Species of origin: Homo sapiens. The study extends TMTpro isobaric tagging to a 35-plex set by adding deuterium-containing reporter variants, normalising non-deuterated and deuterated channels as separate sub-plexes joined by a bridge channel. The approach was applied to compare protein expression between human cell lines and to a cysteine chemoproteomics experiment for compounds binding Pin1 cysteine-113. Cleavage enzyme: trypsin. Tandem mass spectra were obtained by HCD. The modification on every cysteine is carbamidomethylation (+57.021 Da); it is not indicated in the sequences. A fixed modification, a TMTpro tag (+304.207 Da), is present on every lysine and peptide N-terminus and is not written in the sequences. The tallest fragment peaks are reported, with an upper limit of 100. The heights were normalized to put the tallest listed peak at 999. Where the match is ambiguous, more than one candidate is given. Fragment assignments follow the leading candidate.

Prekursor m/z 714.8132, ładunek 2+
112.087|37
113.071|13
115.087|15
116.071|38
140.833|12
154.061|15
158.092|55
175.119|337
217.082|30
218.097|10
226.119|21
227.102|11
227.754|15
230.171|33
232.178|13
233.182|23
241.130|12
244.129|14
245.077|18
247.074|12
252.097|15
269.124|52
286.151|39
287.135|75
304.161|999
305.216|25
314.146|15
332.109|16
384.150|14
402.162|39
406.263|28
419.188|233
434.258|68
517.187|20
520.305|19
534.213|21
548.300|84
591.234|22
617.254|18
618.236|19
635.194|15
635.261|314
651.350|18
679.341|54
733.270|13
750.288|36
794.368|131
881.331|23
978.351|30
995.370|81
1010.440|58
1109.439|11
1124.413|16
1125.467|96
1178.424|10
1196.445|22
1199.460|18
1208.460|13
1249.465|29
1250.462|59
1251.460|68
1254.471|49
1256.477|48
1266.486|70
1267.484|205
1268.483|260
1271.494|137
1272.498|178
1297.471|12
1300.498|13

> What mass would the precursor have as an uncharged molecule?
Neutral mass = 2 × (m/z − 1.00728) = 1427.612 Da.

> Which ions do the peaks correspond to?
175.119 y1 +R
304.161 y2 +E
419.188 y3 +D
534.213 y4 +D
635.261 y5 +T
750.288 y6 +D
881.331 y7 +M
995.370 y8 +N
434.258 b1 +E
548.300 b2 +N
679.341 b3 +M
794.368 b4 +D
1010.440 b6 +TD
1125.467 b7 +D
158.092 y1-NH3
286.151 y2-H2O
287.135 y2-NH3
402.162 y3-NH3
517.187 y4-NH3
617.254 y5-H2O
618.236 y5-NH3
733.270 y6-NH3
978.351 y8-NH3
406.263 a1
520.305 a2
651.350 a3
217.082 int(DT)
245.077 int(DE)
247.074 int(MD)
332.109 int(DTD)
112.087 immonium R-NH3
305.216 tag ion

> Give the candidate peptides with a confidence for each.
{"ENMDTDDER": 0.99}

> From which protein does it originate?
60S ribosomal export protein NMD3 (NMD3, Q96D46), residues 429 to 437.

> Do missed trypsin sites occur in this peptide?
Missed cleavages: none.

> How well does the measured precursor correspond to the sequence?
A theoretical m/z of 714.8152 puts the error at -2.9 ppm.